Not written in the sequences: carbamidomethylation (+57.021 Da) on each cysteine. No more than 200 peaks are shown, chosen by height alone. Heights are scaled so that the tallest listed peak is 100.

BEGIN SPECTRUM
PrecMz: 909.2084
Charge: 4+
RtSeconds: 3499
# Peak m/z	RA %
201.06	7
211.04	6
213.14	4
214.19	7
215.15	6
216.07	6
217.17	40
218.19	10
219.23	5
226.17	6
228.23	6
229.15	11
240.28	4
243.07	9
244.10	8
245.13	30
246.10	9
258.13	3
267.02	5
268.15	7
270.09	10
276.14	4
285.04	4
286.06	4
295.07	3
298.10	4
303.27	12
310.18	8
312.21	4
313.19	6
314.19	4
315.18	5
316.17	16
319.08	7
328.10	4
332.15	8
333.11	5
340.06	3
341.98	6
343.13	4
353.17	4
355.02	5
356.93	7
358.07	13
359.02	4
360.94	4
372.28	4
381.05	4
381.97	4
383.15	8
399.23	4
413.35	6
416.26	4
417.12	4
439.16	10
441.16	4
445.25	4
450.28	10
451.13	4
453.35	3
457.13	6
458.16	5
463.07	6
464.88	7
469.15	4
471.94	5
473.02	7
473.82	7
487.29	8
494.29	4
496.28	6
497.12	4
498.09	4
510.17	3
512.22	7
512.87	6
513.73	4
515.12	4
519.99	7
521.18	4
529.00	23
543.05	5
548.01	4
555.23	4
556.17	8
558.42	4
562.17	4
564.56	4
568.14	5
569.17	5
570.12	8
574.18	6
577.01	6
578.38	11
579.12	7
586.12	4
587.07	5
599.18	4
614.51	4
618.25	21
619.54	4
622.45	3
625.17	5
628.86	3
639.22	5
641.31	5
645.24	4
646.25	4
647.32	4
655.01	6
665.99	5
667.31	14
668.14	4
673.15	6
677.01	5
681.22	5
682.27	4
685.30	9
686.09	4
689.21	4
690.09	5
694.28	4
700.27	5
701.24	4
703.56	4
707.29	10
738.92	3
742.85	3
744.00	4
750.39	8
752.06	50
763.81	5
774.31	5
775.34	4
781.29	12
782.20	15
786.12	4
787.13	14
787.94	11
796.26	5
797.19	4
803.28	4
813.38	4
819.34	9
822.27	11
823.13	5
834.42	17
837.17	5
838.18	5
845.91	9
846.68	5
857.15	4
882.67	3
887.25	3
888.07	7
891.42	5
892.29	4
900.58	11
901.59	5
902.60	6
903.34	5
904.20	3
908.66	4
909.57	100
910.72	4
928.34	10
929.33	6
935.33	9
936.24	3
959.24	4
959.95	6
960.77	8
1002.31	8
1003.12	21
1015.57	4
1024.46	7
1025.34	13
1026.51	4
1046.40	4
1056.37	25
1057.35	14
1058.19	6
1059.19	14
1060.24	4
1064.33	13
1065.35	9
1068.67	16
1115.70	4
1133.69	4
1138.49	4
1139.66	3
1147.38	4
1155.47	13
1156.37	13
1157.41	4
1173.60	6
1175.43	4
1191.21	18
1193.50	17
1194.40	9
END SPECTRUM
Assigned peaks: 303.27 (y(3)), 416.26 (y(4)), 487.29 (y(5)), 774.31 (y(8)), 845.91 (y(16)^2), 902.60 (y(17)^2), 959.95 (y(18)^2), 1133.69 (y(21)^2), 781.29 (b(7)), 928.34 (b(8)), 1056.37 (b(9)), 529.00 (b(9)^2), 1155.47 (b(10)), 399.23 (y(4)-NH3), 340.06 (b(3)-NH3), 216.07 (a(2)), 929.33 (b(8)+i), 1057.35 (b(9)+i)
Matches:
- NEITHADFQVVNMSEDIEVEVPIHLTGEAIGVK (confidence 0.99)
Modifications: none
Molecular formula: C159H253N41O54S
Calculated monoisotopic mass: 3632.8032 Da
Error: +0.3 ppm
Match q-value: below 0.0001

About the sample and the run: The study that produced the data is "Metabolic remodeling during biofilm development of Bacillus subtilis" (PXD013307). The sample was prepared from Bacillus subtilis subsp. subtilis NCIB 3610 = ATCC 6051 = DSM 10. Recorded for this sample: strain: NCIB 3610; material: pellicle biofilm cells; time: 28 h. Enzyme: trypsin. MS/MS fragmentation: HCD. Fragment m/z values are accurate only to about 0.5.